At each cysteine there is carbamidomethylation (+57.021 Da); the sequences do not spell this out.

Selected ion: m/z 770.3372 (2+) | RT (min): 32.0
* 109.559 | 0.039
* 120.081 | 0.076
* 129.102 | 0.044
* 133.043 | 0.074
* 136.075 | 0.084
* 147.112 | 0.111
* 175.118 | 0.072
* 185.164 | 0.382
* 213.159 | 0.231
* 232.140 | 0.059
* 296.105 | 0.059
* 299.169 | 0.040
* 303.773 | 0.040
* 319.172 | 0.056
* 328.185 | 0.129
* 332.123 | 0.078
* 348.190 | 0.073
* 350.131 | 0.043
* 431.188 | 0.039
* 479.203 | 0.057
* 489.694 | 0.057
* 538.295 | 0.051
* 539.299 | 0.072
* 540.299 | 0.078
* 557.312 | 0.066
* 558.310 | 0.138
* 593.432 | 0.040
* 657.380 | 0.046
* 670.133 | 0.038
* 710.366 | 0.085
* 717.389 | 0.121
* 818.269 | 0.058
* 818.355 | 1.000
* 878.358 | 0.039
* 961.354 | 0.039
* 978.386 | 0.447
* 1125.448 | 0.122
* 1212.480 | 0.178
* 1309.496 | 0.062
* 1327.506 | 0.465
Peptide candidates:
- IVDSFCPNQCSGR - 0.99
Mods: only the fixed ones
Elemental formula: C62H98N20O22S2
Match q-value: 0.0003
Protein: Uncharacterized protein LOC116296299 (LOC116296299, A0A6P8HXT1)
Measured neutral mass: 1538.660 Da
Residues the ladder does not order: I1-V2, P7-Q9
Labelled peaks:
* 109.559 | 0.039 <?>
* 120.081 | 0.076 <Imm-F>
* 129.102 | 0.044 <?>
* 133.043 | 0.074 <Imm-C(cam)>
* 136.075 | 0.084 <?>
* 147.112 | 0.111 <?>
* 175.118 | 0.072 <y1>
* 185.164 | 0.382 <a2>
* 213.159 | 0.231 <b2>
* 232.140 | 0.059 <y2>
* 296.105 | 0.059 <?>
* 299.169 | 0.040 <?>
* 303.773 | 0.040 <?>
* 319.172 | 0.056 <y3>
* 328.185 | 0.129 <b3>
* 332.123 | 0.078 <int DSF-18>
* 348.190 | 0.073 <?>
* 350.131 | 0.043 <int DSF>
* 431.188 | 0.039 <?>
* 479.203 | 0.057 <y4>
* 489.694 | 0.057 <y8^2>
* 538.295 | 0.051 <?>
* 539.299 | 0.072 <?>
* 540.299 | 0.078 <?>
* 557.312 | 0.066 <?>
* 558.310 | 0.138 <?>
* 593.432 | 0.040 <?>
* 657.380 | 0.046 <?>
* 670.133 | 0.038 <?>
* 710.366 | 0.085 <?>
* 717.389 | 0.121 <?>
* 818.269 | 0.058 <?>
* 818.355 | 1.000 <y7>
* 878.358 | 0.039 <?>
* 961.354 | 0.039 <y8-17>
* 978.386 | 0.447 <y8>
* 1125.448 | 0.122 <y9>
* 1212.480 | 0.178 <y10>
* 1309.496 | 0.062 <y11-18>
* 1327.506 | 0.465 <y11>

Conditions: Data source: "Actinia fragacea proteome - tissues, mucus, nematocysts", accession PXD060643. Taxonomy: Actinia fragacea. Experimental condition: material: nematocysts; extract: SDT buffer protein extract, trypsin digest. The enzyme used for digestion was trypsin. Acquired on Q Exactive HF.